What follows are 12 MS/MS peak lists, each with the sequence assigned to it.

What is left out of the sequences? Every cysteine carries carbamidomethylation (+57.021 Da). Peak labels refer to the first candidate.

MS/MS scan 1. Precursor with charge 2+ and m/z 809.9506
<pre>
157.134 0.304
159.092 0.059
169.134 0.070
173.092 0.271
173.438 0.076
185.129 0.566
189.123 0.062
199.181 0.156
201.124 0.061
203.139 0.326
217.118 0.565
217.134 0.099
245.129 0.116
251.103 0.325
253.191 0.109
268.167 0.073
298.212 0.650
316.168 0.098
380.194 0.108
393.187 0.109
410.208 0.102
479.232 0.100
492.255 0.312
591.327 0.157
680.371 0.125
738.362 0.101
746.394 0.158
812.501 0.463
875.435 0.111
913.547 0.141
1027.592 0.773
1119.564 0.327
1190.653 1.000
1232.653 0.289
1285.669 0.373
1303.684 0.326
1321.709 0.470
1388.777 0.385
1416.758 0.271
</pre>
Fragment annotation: 203.139 y2 +IA, 812.501 y8, 913.547 y9 +T, 1027.592 y10 +N, 1190.653 y11 +Y, 185.129 b2 +LA, 298.212 b3 +L, 1303.684 b12, 1416.758 b13 +I, 1285.669 b12-H2O, 157.134 a2, 1388.777 a13, 173.092 int. AT, 316.168 int. ALM, 479.232 int. ALMY
Match: LALMYNTPRAATIIA
Match confidence: 0.99
Close rivals: none

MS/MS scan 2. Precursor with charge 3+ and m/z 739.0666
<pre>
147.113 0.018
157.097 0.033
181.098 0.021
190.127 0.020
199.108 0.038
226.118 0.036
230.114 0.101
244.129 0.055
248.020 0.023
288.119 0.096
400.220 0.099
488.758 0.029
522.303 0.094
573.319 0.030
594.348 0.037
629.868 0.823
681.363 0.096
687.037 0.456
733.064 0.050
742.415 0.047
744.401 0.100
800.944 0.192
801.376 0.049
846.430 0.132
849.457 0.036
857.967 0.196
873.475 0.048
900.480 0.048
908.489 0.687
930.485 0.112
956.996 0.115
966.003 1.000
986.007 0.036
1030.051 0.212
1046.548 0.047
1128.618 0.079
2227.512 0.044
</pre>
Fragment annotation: 522.303 y4, 629.868 y11 2+, 744.401 y13 2+ +ND, 800.944 y14 2+ +L, 857.967 y15 2+ +N, 908.489 y16 2+ +T, 966.003 y17 2+ +D, 1030.051 y18 2+ +K, 687.037 y18 3+, 157.097 b2 +GV, 400.220 b4 +KD, 1128.618 y10-NH3, 849.457 y15-NH3 2+, 956.996 y17-H2O 2+, 733.064 precursor-H2O 3+, 244.129 int. KD
Match: GVKDTNLNDLGPRALEIYRA
Match confidence: 0.90
Close rivals: none

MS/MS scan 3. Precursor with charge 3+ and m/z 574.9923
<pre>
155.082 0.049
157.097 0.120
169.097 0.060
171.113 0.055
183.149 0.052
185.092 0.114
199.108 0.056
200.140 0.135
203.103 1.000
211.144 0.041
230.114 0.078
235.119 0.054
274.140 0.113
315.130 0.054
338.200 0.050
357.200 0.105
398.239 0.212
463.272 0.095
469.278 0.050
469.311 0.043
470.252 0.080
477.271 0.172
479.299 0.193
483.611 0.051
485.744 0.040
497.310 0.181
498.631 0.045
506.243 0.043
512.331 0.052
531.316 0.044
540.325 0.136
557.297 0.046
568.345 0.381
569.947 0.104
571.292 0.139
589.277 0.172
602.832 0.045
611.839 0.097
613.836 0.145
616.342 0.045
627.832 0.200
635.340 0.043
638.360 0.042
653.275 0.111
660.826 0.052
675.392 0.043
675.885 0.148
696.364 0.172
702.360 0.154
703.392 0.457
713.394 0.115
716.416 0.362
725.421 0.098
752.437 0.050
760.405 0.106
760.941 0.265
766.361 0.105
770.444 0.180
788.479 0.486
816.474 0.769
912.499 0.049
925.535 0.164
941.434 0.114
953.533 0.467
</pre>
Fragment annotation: 203.103 y2 +PS, 274.140 y3 +A, 770.444 y8, 540.325 b5, 703.392 b6 +Y, 816.474 b7 +I, 953.533 b8 +H, 477.271 b8 2+, 611.839 b11 2+ +PTA, 675.885 b12 2+ +K, 725.421 b13 2+ +V, 760.941 b14 2+ +A, 185.092 y2-H2O, 752.437 y8-H2O, 602.832 b11-H2O 2+, 716.416 b13-H2O 2+, 512.331 a5, 675.392 a6, 788.479 a7, 925.535 a8, 169.097 int. AP, 171.113 int. VA, 199.108 int. PT, 200.140 int. AK, 235.119 int. HP, 398.239 int. PTAK, 497.310 int. PTAKV, 568.345 int. PTAKVA
Match: IRGNVYIHPTAKVAPS
Match confidence: 0.99
Close rivals: none

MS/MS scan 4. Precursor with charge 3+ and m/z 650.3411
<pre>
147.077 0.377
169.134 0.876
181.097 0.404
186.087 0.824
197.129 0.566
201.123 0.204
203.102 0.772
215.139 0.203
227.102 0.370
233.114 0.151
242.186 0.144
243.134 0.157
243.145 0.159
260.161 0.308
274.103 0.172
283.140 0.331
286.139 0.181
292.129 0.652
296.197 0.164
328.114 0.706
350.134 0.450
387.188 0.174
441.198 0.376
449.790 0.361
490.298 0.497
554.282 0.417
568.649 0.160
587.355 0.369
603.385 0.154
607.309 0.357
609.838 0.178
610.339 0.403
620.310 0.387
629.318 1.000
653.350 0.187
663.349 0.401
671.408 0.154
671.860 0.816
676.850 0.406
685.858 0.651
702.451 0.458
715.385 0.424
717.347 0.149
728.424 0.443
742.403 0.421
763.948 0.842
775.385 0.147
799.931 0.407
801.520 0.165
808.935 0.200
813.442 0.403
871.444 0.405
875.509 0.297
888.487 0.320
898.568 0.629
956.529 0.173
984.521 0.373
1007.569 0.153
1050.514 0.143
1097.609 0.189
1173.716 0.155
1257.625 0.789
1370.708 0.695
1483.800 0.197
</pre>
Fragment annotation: 286.139 b3 +IGD, 387.188 b4 +T, 629.318 b6 +IE, 1257.625 b12, 1370.708 b13 +L, 685.858 b13 2+, 1483.800 b14 +L, 742.403 b14 2+, 186.087 y2-H2O, 350.134 y3-NH3, 620.310 b12-H2O 2+, 676.850 b13-H2O 2+, 274.103 int. GDT
Match: IGDTIEFRGPNGLLVYQG
Match confidence: 0.90
Close rivals: none

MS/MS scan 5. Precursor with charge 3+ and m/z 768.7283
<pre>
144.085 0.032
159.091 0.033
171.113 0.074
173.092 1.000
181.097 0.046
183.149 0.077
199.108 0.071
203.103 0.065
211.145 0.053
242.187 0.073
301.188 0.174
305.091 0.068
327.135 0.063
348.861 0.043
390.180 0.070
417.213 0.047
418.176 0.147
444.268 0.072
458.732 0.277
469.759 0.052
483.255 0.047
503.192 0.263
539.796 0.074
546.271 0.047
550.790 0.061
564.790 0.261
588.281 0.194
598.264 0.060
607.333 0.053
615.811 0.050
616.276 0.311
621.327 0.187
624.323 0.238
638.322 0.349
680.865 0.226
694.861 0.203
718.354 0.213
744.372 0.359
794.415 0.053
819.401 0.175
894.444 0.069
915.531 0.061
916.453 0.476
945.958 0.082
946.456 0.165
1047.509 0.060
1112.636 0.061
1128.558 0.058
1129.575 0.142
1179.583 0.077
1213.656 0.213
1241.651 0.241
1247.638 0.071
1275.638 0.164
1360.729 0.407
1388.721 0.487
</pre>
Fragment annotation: 718.354 y7, 819.401 y8 +T, 916.453 y9 +P, 458.732 y9 2+, 1047.509 y17 2+, 211.145 b2 +IP, 915.531 b7, 539.796 b8 2+ +Y, 1241.651 b9 +Y, 621.327 b9 2+, 1388.721 b10 +F, 694.861 b10 2+, 894.444 b15 2+, 183.149 a2, 1213.656 a9
Match: IPCKRFIYYFPTSGGCIKP
Match confidence: 0.90
Close rivals: none

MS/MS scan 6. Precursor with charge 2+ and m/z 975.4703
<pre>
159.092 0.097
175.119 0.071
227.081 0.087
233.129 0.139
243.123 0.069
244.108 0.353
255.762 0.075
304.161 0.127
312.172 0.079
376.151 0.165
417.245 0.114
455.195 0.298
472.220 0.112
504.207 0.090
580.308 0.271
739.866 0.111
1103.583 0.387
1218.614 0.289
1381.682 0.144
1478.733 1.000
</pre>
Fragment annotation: 175.119 y1 +R, 304.161 y2 +E, 417.245 y3 +I, 580.308 y4 +Y, 1103.583 y9, 1218.614 y10 +D, 1381.682 y11 +Y, 1478.733 y12 +P, 739.866 y12 2+, 244.108 b2 +WG, 472.220 b4 +ID, 376.151 int. DPY, 504.207 int. PYDQ, 159.092 W immonium
Match: WGIDPYDQPNAIYIER
Match confidence: 0.98
Close rivals: none

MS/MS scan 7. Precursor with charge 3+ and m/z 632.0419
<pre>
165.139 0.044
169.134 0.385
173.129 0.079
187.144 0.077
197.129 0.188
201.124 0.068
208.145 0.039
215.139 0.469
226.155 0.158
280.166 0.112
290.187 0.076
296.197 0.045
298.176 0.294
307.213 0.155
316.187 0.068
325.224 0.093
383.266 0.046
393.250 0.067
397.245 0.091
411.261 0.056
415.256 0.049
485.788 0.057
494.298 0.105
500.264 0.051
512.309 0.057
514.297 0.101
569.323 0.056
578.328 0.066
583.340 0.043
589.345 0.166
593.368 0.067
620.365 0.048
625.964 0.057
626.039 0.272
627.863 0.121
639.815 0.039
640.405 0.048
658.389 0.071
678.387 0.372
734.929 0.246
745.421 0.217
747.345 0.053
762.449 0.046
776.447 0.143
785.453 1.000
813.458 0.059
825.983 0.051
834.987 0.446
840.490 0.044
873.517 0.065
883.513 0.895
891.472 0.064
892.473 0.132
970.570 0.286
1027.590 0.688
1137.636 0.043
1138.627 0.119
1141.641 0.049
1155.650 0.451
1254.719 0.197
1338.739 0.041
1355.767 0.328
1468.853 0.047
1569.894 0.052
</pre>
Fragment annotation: 215.139 y2 +PV, 415.256 y4 +SL, 658.389 y6 +SR, 745.421 y7 +S, 873.517 y8 +K, 970.570 y9 +P, 485.788 y9 2+, 1027.590 y10 +G, 514.297 y10 2+, 1155.650 y11 +Q, 578.328 y11 2+, 1254.719 y12 +V, 627.863 y12 2+, 1355.767 y13 +T, 678.387 y13 2+, 1468.853 y14 +I, 734.929 y14 2+, 1569.894 y15 +T, 785.453 y15 2+, 834.987 y16 2+ +V, 883.513 y17 2+ +P, 589.345 y17 3+, 226.155 b2 +KP, 325.224 b3 +V, 640.405 b6 +TIT, 840.490 b16 2+, 197.129 y2-H2O, 397.245 y4-H2O, 1137.636 y11-H2O, 1138.627 y11-NH3, 569.323 y11-H2O 2+, 1338.739 y13-NH3, 776.447 y15-H2O 2+, 825.983 y16-H2O 2+, 208.145 b2-H2O, 307.213 b3-H2O, 626.039 precursor-H2O 3+, 173.129 int. VT-CO, 201.124 int. VT, 280.166 int. PVT-H2O, 298.176 int. PVT, 316.187 int. TIT, 411.261 int. PVTI, 512.309 int. PVTIT
Match: KPVTITVQGPKSSRSLPV
Match confidence: 0.99
Close rivals: none

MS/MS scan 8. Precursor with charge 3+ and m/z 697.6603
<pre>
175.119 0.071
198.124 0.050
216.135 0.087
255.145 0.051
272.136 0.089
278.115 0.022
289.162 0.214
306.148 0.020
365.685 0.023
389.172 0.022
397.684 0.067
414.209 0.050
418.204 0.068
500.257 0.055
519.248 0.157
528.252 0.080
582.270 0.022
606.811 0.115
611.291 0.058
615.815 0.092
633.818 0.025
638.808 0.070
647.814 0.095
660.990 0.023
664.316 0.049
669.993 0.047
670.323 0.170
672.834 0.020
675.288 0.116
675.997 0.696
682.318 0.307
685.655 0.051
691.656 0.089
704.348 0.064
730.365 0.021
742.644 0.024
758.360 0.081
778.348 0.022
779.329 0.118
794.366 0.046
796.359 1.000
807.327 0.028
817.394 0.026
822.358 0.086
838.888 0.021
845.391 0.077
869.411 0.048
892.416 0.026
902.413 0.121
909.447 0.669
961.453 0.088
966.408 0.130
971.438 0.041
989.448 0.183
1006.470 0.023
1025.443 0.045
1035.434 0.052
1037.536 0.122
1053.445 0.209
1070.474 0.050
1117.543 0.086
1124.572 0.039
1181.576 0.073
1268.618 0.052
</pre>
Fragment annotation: 175.119 y1 +R, 414.209 b4, 528.252 b5 +N, 675.288 b6 +M[Oxidation], 822.358 b7 +F, 966.408 b9 +SG, 1053.445 b10 +S, 647.814 b12 2+ +KI, 272.136 y2-H2O, 779.329 y6-H2O, 892.416 y7-H2O, 611.291 b6-CH4SO, 758.360 b7-CH4SO, 845.391 b8-CH4SO, 902.413 b9-CH4SO, 989.448 b10-CH4SO, 1035.434 b10-H2O, 1117.543 b11-CH4SO, 582.270 b11-H2O 2+, 638.808 b12-H2O 2+, 500.257 a5, 794.366 a7, 1025.443 a10, 691.656 precursor-H2O 3+
Match: AARDNM[Oxidation]FSGSKINYTEDR
Match confidence: 0.90
Close rivals: none

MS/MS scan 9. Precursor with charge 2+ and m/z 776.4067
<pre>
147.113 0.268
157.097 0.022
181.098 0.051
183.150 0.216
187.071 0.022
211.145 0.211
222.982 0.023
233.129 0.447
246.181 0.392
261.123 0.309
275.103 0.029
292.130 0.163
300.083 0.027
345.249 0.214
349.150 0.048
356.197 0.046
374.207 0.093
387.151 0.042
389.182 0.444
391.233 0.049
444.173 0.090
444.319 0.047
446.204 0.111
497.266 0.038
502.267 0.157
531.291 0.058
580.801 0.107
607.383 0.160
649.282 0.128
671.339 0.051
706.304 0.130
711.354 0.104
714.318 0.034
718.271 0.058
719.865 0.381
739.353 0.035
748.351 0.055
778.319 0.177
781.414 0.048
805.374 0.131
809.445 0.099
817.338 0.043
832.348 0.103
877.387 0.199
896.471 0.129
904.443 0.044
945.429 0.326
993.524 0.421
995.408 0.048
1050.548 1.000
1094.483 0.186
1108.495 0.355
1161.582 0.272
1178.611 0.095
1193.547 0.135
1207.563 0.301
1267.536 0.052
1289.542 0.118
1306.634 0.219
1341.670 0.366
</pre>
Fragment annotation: 147.113 y1 +K, 246.181 y2 +V, 345.249 y3 +V, 444.319 y4 +V, 607.383 y5 +Y, 809.445 y7 +SD, 896.471 y8 +S, 993.524 y9 +P, 497.266 y9 2+, 1050.548 y10 +G, 1178.611 y11 +Q, 1341.670 y12 +Y, 671.339 y12 2+, 719.865 y13 2+ +P, 211.145 b2 +IP, 374.207 b3 +Y, 502.267 b4 +Q, 945.429 b9, 1108.495 b10 +Y, 1207.563 b11 +V, 1306.634 b12 +V, 1161.582 y11-NH3, 580.801 y11-H2O 2+, 711.354 y13-NH3 2+, 356.197 b3-H2O, 183.150 a2, 233.129 int. PY-CO, 261.123 int. PY, 292.130 int. YQ, 349.150 int. YQG, 387.151 int. PSSD, 389.182 int. PYQ, 446.204 int. PYQG, 649.282 int. PSSDYV
Match: IPYQGPSSDYVVVK
Match confidence: 0.99
Close rivals: none

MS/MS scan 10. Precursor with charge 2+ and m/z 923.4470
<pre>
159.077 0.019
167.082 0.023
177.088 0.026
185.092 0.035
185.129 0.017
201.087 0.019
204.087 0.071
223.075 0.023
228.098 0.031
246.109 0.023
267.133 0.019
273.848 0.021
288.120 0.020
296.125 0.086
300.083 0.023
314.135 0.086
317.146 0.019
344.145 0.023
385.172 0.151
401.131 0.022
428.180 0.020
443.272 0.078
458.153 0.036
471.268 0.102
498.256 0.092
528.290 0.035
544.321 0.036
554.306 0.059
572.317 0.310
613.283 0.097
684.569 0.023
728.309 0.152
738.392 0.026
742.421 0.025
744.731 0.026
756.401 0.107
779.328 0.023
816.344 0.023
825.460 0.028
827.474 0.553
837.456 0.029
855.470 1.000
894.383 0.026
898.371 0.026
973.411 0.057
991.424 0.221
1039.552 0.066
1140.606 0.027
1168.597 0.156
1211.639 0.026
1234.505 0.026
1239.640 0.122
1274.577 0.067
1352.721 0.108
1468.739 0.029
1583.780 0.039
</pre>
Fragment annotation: 177.088 y2 +TG, 991.424 y10, 1274.577 y13 +PSV, 471.268 b4, 572.317 b5 +T, 756.401 b7 +PS, 855.470 b8 +V, 1039.552 b10 +PS, 1168.597 b11 +E, 1239.640 b12 +A, 1352.721 b13 +L, 159.077 y2-H2O, 246.109 y3-H2O, 973.411 y10-H2O, 554.306 b5-H2O, 738.392 b7-H2O, 837.456 b8-H2O, 443.272 a4, 544.321 a5, 827.474 a8, 1140.606 a11, 1211.639 a12, 167.082 int. PS-H2O, 185.092 int. PS, 185.129 int. AL, 201.087 int. EA, 288.120 int. SEA, 296.125 int. PSE-H2O, 314.135 int. PSE, 344.145 int. LDD, 385.172 int. PSEA, 498.256 int. PSEAL, 613.283 int. PSEALD
Match: RSQVTPSVPSEALDDSTG
Match confidence: 0.99
Close rivals: none

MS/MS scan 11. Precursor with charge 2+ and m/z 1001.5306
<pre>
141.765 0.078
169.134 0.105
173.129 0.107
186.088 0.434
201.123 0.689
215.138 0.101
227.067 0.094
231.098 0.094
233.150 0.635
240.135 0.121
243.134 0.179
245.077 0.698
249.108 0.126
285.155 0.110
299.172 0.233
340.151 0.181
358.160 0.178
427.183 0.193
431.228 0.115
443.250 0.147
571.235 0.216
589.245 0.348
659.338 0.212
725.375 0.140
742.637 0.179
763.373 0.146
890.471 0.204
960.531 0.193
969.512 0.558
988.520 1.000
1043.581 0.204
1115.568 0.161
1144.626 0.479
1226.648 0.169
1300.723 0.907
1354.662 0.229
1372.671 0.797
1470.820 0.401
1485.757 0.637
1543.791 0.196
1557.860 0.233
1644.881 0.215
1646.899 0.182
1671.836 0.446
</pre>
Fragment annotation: 233.150 y2 +TL, 1043.581 y9, 1144.626 y10 +T, 1300.723 y12 +GV, 1470.820 y14 +GL, 1557.860 y15 +S, 1644.881 y16 +S, 245.077 b2 +ED, 358.160 b3 +L, 589.245 b6 +SSG, 1115.568 b11, 1372.671 b13 +QE, 1485.757 b14 +L, 215.138 y2-H2O, 443.250 y4-NH3, 227.067 b2-H2O, 340.151 b3-H2O, 427.183 b4-H2O, 571.235 b6-H2O, 1354.662 b13-H2O, 763.373 b15-NH3 2+, 173.129 int. LS-CO, 186.088 int. GQ, 201.123 int. LS, 243.134 int. EL, 285.155 int. GQV, 299.172 int. LGQ
Match: EDLSSGLGVTRQELGQVTL
Match confidence: 0.99
Close rivals: none

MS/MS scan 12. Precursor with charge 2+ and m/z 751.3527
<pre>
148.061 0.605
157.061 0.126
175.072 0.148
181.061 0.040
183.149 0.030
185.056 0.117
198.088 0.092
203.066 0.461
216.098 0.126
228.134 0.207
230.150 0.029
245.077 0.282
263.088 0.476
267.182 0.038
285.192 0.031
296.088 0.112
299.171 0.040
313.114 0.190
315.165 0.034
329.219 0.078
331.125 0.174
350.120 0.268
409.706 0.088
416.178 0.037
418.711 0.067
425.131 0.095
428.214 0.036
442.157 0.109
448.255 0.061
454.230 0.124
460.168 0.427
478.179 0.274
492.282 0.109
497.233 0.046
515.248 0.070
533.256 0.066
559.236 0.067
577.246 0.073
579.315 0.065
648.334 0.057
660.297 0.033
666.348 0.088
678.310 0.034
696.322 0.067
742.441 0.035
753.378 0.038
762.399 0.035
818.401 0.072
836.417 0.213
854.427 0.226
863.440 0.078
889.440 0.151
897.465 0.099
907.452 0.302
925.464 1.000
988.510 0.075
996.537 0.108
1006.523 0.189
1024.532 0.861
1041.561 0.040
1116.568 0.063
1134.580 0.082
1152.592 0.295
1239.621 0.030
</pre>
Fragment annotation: 148.061 y1 +E, 263.088 y2 +D, 350.120 y3 +S, 478.179 y4 +Q, 577.246 y5 +V, 230.150 b2 +KT, 329.219 b3 +V, 492.282 b4 +Y, 579.315 b5 +S, 666.348 b6 +S, 753.378 b7 +S, 854.427 b8 +T, 925.464 b9 +A, 1024.532 b10 +V, 1152.592 b11 +Q, 1239.621 b12 +S, 245.077 y2-H2O, 460.168 y4-H2O, 559.236 y5-H2O, 648.334 b6-H2O, 836.417 b8-H2O, 418.711 b8-H2O 2+, 907.452 b9-H2O, 454.230 b9-H2O 2+, 1006.523 b10-H2O, 1134.580 b11-H2O, 897.465 a9, 996.537 a10, 157.061 int. SS-H2O, 175.072 int. SS, 185.056 int. SD-H2O, 198.088 int. QS-H2O, 203.066 int. SD, 216.098 int. QS, 228.134 int. VQ, 299.171 int. AVQ, 313.114 int. QSD-H2O, 315.165 int. VQS, 331.125 int. QSD
Match: KTVYSSSTAVQSDE
Match confidence: 0.99
Close rivals: none

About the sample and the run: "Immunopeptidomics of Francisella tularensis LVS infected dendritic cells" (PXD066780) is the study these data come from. The experiment did not involve protease digestion of the sample. Run on Q Exactive.